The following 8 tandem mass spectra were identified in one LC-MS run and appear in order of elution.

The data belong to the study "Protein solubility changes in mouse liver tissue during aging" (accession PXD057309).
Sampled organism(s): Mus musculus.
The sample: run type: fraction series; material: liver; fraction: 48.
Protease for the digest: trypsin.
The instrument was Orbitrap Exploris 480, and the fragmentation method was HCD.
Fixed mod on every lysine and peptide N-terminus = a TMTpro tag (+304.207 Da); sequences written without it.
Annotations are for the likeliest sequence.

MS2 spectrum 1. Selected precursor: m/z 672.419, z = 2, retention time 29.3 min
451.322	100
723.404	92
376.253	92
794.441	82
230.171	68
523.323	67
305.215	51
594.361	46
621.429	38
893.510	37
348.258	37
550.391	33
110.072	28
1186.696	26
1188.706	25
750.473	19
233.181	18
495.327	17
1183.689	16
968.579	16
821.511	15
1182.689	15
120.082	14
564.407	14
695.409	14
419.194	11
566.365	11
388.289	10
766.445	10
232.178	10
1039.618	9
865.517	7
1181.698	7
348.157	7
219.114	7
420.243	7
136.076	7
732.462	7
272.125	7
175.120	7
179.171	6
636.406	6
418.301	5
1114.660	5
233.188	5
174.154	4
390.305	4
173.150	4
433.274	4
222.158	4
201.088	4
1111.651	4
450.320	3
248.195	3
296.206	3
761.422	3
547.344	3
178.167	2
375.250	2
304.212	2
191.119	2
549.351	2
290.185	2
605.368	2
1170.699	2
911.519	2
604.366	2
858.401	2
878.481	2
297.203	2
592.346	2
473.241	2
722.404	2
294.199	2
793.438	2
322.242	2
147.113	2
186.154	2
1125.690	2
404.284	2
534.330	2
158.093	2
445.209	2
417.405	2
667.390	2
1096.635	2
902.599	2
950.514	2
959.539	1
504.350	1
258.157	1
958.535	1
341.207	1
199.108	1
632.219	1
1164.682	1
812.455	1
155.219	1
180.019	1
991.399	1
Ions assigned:
m/z 451.322: y1 +K
m/z 550.391: y2 +V
m/z 621.429: y3 +A
m/z 750.473: y4 +E
m/z 821.511: y5 +A
m/z 968.579: y6 +F
m/z 376.253: b1 +A
m/z 523.323: b2 +F
m/z 594.361: b3 +A
m/z 723.404: b4 +E
m/z 794.441: b5 +A
m/z 893.510: b6 +V
m/z 732.462: y4-H2O
m/z 348.258: a1
m/z 495.327: a2
m/z 566.365: a3
m/z 695.409: a4
m/z 766.445: a5
m/z 865.517: a6
m/z 191.119: int FA-CO
m/z 201.088: int AE
m/z 219.114: int FA
m/z 272.125: int AEA
m/z 348.157: int FAE
m/z 419.194: int FAEA
m/z 120.082: F immonium
m/z 305.215: intact tag
Peptide candidates:
* AFAEAVK (confidence 0.99)
Modifications: only the fixed ones; Backbone bonds with an ion: 6 of 6; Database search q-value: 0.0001; Protein's organism: Mus musculus

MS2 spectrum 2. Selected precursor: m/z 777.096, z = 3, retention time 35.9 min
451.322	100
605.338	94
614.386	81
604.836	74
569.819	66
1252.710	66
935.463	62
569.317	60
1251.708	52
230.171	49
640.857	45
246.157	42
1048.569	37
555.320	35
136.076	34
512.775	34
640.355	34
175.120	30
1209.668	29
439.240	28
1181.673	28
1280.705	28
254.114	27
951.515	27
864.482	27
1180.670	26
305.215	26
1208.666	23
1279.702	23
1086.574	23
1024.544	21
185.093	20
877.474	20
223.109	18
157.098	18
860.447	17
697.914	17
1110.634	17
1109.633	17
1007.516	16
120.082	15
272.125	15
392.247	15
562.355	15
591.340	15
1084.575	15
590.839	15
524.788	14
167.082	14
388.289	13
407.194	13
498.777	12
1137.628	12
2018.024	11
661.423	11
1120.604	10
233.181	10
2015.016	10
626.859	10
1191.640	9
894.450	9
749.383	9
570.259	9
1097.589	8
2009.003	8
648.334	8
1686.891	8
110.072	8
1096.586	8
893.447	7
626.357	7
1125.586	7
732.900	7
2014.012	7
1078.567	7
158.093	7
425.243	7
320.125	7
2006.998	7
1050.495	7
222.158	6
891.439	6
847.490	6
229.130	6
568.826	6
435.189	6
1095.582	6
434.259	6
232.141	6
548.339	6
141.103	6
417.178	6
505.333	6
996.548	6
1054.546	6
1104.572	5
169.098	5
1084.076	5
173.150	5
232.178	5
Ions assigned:
m/z 175.120: y1 +R
m/z 246.157: y2 +A
m/z 648.334: y6
m/z 749.383: y7 +T
m/z 935.463: y8 +W
m/z 1050.495: y9 +D
m/z 392.247: b1 +S
m/z 505.333: b2 +L
m/z 562.355: b3 +G
m/z 661.423: b4 +V
m/z 847.490: b6 +GE
m/z 697.914: b8^2+ +KD
m/z 158.093: y1-NH3
m/z 229.130: y2-NH3
m/z 732.900: y10-H2O^2+
m/z 305.215: intact tag
Peptide candidates:
* SLGVGEKDWTSSVEAR (confidence 0.90)
Modifications: only the fixed ones; Backbone bonds with an ion: 11 of 15; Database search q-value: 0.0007; Protein's organism: Mus musculus

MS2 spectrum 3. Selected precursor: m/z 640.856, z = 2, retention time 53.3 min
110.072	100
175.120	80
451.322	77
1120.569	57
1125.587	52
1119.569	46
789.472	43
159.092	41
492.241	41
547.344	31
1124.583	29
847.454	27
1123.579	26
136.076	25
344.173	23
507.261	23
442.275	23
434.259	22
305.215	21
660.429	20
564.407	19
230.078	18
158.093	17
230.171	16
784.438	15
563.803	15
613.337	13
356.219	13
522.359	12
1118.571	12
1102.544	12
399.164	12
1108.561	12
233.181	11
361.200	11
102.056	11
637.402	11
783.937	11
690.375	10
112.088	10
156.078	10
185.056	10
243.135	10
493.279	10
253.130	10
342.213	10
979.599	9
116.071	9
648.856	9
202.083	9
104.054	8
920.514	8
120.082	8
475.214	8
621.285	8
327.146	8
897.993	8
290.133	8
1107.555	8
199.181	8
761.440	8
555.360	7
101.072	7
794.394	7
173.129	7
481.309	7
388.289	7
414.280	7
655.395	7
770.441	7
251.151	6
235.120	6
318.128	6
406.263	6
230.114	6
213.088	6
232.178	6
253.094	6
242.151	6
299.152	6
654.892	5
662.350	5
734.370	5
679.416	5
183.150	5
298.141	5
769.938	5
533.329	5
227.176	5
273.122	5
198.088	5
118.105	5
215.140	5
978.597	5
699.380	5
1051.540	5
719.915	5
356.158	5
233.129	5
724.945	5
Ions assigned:
m/z 175.120: y1 +R
m/z 361.200: y2 +W
m/z 492.241: y3 +M
m/z 621.285: y4 +E
m/z 734.370: y5 +I
m/z 847.454: y6 +L
m/z 434.259: b1 +E
m/z 547.344: b2 +L
m/z 660.429: b3 +I
m/z 789.472: b4 +E
m/z 920.514: b5 +M
m/z 158.093: y1-NH3
m/z 344.173: y2-NH3
m/z 475.214: y3-NH3
m/z 406.263: a1
m/z 356.219: int LIE
m/z 102.056: E immonium
m/z 104.054: M immonium
m/z 112.088: R-NH3 immonium
m/z 159.092: W immonium
m/z 305.215: intact tag
Peptide candidates:
* ELIEMWR (confidence 0.99)
Modifications: only the fixed ones; Backbone bonds with an ion: 6 of 6; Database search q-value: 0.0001; Protein's organism: Mus musculus

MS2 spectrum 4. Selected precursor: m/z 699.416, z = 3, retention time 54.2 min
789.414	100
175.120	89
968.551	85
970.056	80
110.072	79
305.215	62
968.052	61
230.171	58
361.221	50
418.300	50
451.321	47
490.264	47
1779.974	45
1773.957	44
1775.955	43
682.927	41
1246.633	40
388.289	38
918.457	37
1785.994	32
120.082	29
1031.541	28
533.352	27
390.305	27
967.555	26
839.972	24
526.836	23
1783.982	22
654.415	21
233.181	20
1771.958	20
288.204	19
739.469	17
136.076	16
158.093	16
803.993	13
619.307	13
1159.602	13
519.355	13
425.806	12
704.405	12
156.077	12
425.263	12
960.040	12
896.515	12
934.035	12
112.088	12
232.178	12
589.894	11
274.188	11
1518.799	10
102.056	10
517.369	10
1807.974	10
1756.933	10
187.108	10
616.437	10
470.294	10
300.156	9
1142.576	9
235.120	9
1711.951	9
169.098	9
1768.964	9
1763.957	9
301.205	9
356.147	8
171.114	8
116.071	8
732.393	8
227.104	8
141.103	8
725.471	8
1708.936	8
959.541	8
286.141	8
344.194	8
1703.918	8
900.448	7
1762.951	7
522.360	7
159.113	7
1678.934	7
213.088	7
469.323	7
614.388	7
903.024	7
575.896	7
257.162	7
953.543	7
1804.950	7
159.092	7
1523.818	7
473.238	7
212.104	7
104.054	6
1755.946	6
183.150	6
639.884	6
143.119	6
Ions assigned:
m/z 175.120: y1 +R
m/z 274.188: y2 +V
m/z 361.221: y3 +S
m/z 490.264: y4 +E
m/z 619.307: y5 +E
m/z 732.393: y6 +L
m/z 789.414: y7 +G
m/z 918.457: y8 +E
m/z 1031.541: y9 +L
m/z 1159.602: y10 +Q
m/z 1246.633: y11 +S
m/z 1678.934: y12 +K
m/z 839.972: y12^2+
m/z 418.300: b1 +I
m/z 425.806: b2^2+ +K
m/z 469.323: b3^2+ +S
m/z 533.352: b4^2+ +Q
m/z 589.894: b5^2+ +L
m/z 654.415: b6^2+ +E
m/z 682.927: b7^2+ +G
m/z 739.469: b8^2+ +L
m/z 803.993: b9^2+ +E
m/z 158.093: y1-NH3
m/z 257.162: y2-NH3
m/z 344.194: y3-NH3
m/z 473.238: y4-NH3
m/z 900.448: y8-H2O
m/z 1142.576: y10-NH3
m/z 903.024: b11-H2O^2+
m/z 390.305: a1
m/z 300.156: int LEG
m/z 102.056: E immonium
m/z 112.088: R-NH3 immonium
m/z 305.215: intact tag
Peptide candidates:
* IKSQLEGLEESVR (confidence 0.99)
Modifications: only the fixed ones; Backbone bonds with an ion: 12 of 12; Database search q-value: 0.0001

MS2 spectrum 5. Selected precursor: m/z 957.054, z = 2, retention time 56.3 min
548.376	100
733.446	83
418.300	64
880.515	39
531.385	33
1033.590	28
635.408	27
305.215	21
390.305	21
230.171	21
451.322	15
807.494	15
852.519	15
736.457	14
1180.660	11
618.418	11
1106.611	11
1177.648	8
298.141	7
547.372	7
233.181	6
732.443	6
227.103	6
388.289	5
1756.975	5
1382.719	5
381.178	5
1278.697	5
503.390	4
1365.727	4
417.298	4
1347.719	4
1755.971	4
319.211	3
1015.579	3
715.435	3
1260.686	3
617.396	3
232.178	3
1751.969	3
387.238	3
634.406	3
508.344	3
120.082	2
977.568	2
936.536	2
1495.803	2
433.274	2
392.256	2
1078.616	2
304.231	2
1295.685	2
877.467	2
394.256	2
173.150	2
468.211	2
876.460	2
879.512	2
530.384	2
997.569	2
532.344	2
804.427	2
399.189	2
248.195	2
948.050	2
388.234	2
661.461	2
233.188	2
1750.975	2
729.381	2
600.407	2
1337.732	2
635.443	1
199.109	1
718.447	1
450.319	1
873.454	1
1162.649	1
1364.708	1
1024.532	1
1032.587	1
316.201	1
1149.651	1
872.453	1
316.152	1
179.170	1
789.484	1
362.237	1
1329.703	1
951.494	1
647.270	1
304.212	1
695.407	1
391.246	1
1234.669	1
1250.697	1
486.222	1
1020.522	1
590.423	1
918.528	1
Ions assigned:
m/z 451.322: y1 +K
m/z 548.376: y2 +P
m/z 635.408: y3 +S
m/z 736.457: y4 +T
m/z 807.494: y5 +A
m/z 936.536: y6 +E
m/z 1033.590: y7 +P
m/z 1180.660: y8 +F
m/z 1295.685: y9 +D
m/z 1382.719: y10 +S
m/z 1495.803: y11 +I
m/z 418.300: b1 +L
m/z 531.385: b2 +I
m/z 618.418: b3 +S
m/z 733.446: b4 +D
m/z 880.515: b5 +F
m/z 977.568: b6 +P
m/z 1106.611: b7 +E
m/z 1177.648: b8 +A
m/z 1278.697: b9 +T
m/z 1365.727: b10 +S
m/z 617.396: y3-H2O
m/z 718.447: y4-H2O
m/z 789.484: y5-H2O
m/z 918.528: y6-H2O
m/z 1015.579: y7-H2O
m/z 1162.649: y8-H2O
m/z 1364.708: y10-H2O
m/z 600.407: b3-H2O
m/z 715.435: b4-H2O
m/z 1260.686: b9-H2O
m/z 1347.719: b10-H2O
m/z 390.305: a1
m/z 503.390: a2
m/z 590.423: a3
m/z 852.519: a5
m/z 1078.616: a7
m/z 1149.651: a8
m/z 1250.697: a9
m/z 1337.732: a10
m/z 948.050: p-H2O^2+
m/z 199.109: int PE-CO
m/z 227.103: int PE
m/z 298.141: int PEA
m/z 316.152: int ISD
m/z 399.189: int PEAT
m/z 486.222: int PEATS
m/z 120.082: F immonium
m/z 305.215: intact tag
Peptide candidates:
* LISDFPEATSPK (confidence 0.99)
Modifications: only the fixed ones; Backbone bonds with an ion: 11 of 11; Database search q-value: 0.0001; Protein's organism: Mus musculus

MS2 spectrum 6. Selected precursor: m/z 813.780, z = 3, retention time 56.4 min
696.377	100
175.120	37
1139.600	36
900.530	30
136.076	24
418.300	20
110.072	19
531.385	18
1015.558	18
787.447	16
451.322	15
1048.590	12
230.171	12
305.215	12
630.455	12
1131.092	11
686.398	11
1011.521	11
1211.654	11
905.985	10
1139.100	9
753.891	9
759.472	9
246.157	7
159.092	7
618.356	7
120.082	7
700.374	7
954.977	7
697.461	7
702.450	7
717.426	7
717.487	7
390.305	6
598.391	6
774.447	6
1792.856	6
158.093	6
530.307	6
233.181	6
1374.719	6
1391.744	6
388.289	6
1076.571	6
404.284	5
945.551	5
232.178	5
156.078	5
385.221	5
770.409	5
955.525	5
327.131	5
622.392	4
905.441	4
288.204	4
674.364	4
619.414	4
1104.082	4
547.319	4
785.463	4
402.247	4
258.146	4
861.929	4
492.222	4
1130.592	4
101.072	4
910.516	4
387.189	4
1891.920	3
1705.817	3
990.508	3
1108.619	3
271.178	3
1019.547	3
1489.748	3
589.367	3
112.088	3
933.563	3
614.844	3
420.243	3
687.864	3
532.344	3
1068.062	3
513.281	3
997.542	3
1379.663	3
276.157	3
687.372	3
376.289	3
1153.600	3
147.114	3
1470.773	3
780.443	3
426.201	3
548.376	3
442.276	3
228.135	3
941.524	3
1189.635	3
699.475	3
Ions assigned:
m/z 175.120: y1 +R
m/z 288.204: y2 +L
m/z 402.247: y3 +N
m/z 530.307: y4 +Q
m/z 686.398: y6 +GV
m/z 787.447: y7 +T
m/z 900.530: y8 +L
m/z 1015.558: y9 +D
m/z 614.844: y11^2+ +GR
m/z 1391.744: y12 +Y
m/z 696.377: y12^2+
m/z 753.891: y13^2+ +D
m/z 861.929: y15^2+ +SE
m/z 905.441: y16^2+ +S
m/z 954.977: y17^2+ +V
m/z 1011.521: y18^2+ +L
m/z 418.300: b1 +L
m/z 531.385: b2 +L
m/z 630.455: b3 +V
m/z 717.487: b4 +S
m/z 933.563: b6 +SE
m/z 1048.590: b7 +D
m/z 1211.654: b8 +Y
m/z 770.409: b11^2+ +GRD
m/z 905.985: b14^2+ +LTG
m/z 955.525: b15^2+ +V
m/z 1019.547: b16^2+ +Q
m/z 1076.571: b17^2+ +N
m/z 158.093: y1-NH3
m/z 271.178: y2-NH3
m/z 385.221: y3-NH3
m/z 513.281: y4-NH3
m/z 997.542: y9-H2O
m/z 1374.719: y12-NH3
m/z 687.372: y12-H2O^2+
m/z 687.864: y12-NH3^2+
m/z 1489.748: y13-NH3
m/z 1705.817: y15-NH3
m/z 1792.856: y16-NH3
m/z 1891.920: y17-NH3
m/z 699.475: b4-H2O
m/z 1068.062: b17-NH3^2+
m/z 390.305: a1
m/z 228.135: int VQ
m/z 258.146: int TGV
m/z 387.189: int DLTG
m/z 492.222: int DYGR
m/z 101.072: Q immonium
m/z 112.088: R-NH3 immonium
m/z 136.076: Y immonium
m/z 305.215: intact tag
Peptide candidates:
* LLVSSEDYGRDLTGVQNLR (confidence 0.99)
Modifications: only the fixed ones; Backbone bonds with an ion: 16 of 18; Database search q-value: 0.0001; Protein's organism: Mus musculus

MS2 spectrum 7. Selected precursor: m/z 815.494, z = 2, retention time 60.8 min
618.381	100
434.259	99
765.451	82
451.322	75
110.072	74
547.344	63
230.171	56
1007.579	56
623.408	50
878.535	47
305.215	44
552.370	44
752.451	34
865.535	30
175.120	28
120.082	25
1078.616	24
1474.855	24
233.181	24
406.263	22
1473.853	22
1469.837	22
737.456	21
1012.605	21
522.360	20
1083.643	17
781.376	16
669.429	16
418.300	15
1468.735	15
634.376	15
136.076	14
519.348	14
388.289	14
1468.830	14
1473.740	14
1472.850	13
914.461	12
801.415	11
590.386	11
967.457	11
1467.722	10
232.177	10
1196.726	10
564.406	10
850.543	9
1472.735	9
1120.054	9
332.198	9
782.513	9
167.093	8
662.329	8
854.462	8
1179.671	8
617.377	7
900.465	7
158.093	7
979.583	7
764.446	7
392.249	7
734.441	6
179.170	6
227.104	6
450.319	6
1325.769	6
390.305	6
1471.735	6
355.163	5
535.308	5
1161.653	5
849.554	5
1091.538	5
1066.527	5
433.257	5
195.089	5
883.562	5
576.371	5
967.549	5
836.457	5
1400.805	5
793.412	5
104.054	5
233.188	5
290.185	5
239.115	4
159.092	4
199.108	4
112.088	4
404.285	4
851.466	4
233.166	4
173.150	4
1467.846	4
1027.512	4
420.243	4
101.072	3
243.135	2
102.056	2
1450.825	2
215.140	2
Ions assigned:
m/z 451.322: y1 +K
m/z 552.370: y2 +T
m/z 623.408: y3 +A
m/z 752.451: y4 +E
m/z 865.535: y5 +L
m/z 1012.605: y6 +F
m/z 1083.643: y7 +A
m/z 1196.726: y8 +L
m/z 434.259: b1 +E
m/z 547.344: b2 +L
m/z 618.381: b3 +A
m/z 765.451: b4 +F
m/z 878.535: b5 +L
m/z 1007.579: b6 +E
m/z 1078.616: b7 +A
m/z 1179.671: b8 +T
m/z 734.441: y4-H2O
m/z 1161.653: b8-H2O
m/z 406.263: a1
m/z 519.348: a2
m/z 590.386: a3
m/z 737.456: a4
m/z 850.543: a5
m/z 979.583: a6
m/z 215.140: int LE-CO
m/z 243.135: int LE
m/z 332.198: int LAF
m/z 102.056: E immonium
m/z 120.082: F immonium
m/z 305.215: intact tag
Peptide candidates:
* ELAFLEATK (confidence 0.99)
Modifications: only the fixed ones; Backbone bonds with an ion: 8 of 8; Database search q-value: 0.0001

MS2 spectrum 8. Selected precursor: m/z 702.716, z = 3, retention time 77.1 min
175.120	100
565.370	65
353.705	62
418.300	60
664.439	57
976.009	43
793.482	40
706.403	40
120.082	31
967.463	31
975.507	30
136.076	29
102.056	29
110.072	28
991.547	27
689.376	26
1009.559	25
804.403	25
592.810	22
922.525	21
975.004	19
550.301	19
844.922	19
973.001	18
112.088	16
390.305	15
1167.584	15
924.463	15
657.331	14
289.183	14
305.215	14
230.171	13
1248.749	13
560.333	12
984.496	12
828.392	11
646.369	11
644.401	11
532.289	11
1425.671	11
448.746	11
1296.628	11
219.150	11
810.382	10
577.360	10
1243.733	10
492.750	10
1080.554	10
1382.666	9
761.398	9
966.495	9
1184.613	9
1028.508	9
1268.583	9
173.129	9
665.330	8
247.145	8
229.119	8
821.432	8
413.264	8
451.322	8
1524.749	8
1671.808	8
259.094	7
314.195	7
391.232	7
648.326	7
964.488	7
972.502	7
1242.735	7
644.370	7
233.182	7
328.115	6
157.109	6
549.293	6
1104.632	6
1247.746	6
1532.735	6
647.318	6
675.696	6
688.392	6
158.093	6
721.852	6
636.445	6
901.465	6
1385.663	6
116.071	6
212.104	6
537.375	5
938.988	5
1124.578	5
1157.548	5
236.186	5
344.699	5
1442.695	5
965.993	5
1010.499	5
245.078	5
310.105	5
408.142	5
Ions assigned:
m/z 175.120: y1 +R
m/z 577.360: y4 +FVR
m/z 289.183: y4^2+
m/z 706.403: y5 +E
m/z 353.705: y5^2+
m/z 821.432: y6 +D
m/z 984.496: y7 +Y
m/z 492.750: y7^2+
m/z 549.293: y8^2+ +I
m/z 1184.613: y9 +S
m/z 592.810: y9^2+
m/z 657.331: y10^2+ +E
m/z 1442.695: y11 +E
m/z 721.852: y11^2+
m/z 844.922: y13^2+ +FV
m/z 418.300: b1 +L
m/z 565.370: b2 +F
m/z 664.439: b3 +V
m/z 793.482: b4 +E
m/z 922.525: b5 +E
m/z 1009.559: b6 +S
m/z 157.109: y1-H2O
m/z 158.093: y1-NH3
m/z 314.195: y2-NH3
m/z 413.264: y3-NH3
m/z 560.333: y4-NH3
m/z 688.392: y5-H2O
m/z 689.376: y5-NH3
m/z 344.699: y5-H2O^2+
m/z 804.403: y6-NH3
m/z 967.463: y7-NH3
m/z 1080.554: y8-NH3
m/z 1167.584: y9-NH3
m/z 1296.628: y10-NH3
m/z 648.326: y10-H2O^2+
m/z 1425.671: y11-NH3
m/z 1524.749: y12-NH3
m/z 1671.808: y13-NH3
m/z 991.547: b6-H2O
m/z 1104.632: b7-H2O
m/z 390.305: a1
m/z 537.375: a2
m/z 636.445: a3
m/z 219.150: int FV-CO
m/z 229.119: int VE
m/z 245.078: int DE
m/z 247.145: int FV
m/z 259.094: int EE
m/z 408.142: int YDE
m/z 532.289: int EFVR
m/z 102.056: E immonium
m/z 112.088: R-NH3 immonium
m/z 120.082: F immonium
m/z 136.076: Y immonium
m/z 305.215: intact tag
Peptide candidates:
* LFVEESIYDEFVRR (confidence 0.99)
Modifications: only the fixed ones; Backbone bonds with an ion: 11 of 13; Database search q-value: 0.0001; Protein's organism: Mus musculus